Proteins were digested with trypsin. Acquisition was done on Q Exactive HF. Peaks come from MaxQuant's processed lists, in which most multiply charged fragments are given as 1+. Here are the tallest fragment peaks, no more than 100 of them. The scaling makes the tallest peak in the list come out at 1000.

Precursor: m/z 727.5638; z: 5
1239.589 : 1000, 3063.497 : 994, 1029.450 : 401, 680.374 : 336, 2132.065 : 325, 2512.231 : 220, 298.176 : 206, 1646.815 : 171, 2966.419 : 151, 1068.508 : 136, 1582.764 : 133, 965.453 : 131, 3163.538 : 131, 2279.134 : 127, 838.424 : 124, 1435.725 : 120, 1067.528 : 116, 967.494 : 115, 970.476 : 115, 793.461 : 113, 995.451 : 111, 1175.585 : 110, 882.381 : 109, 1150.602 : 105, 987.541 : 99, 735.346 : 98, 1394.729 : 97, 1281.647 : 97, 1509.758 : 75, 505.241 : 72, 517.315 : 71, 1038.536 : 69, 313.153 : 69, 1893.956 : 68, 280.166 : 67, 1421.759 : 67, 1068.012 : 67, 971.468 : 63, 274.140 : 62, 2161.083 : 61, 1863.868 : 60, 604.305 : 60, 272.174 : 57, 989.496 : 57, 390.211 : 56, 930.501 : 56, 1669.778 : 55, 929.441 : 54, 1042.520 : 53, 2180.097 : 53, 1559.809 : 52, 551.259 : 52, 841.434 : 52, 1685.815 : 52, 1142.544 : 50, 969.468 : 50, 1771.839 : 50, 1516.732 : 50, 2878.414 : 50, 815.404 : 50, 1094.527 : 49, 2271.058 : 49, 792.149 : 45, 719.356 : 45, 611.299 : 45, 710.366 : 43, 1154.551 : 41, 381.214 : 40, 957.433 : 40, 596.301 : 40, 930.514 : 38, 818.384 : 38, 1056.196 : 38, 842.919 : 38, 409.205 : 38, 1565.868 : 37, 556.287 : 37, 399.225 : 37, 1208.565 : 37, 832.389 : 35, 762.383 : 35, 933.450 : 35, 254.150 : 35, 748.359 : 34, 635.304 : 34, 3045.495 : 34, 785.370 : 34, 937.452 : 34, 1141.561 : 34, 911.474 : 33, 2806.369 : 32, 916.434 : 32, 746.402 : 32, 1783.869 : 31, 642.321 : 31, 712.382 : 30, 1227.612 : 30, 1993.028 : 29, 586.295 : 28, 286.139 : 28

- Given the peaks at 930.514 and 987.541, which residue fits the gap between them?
  The step is 57.027; glycine (G) has residue mass 57.021 and matches it.

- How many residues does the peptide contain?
  Number of residues: 34.

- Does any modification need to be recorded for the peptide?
  No.

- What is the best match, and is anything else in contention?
  TATPVTPSAASHPHFPTSSLHDLMYGHIYASALR (0.99)

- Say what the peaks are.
  b3 at 274.14, internal TPV-H2O at 280.17, internal TPS at 286.14, internal TPV at 298.18, internal TPVT at 399.23, y5 at 517.32, internal PSAASH at 551.26, y6 at 680.37, y7 at 793.46, y14-NH3(2+) at 815.40, y22(3+) at 838.42, y8 at 930.51, y17(2+) at 967.49, y9 at 987.54, y27(3+) at 989.50, y10 at 1150.60, y11 at 1281.65, y12 at 1394.73, y13 at 1509.76, y29(2+) at 1582.76, y14 at 1646.82, y19 at 2132.07, y20 at 2279.13, y27 at 2966.42, y28-H2O at 3045.50, y28 at 3063.50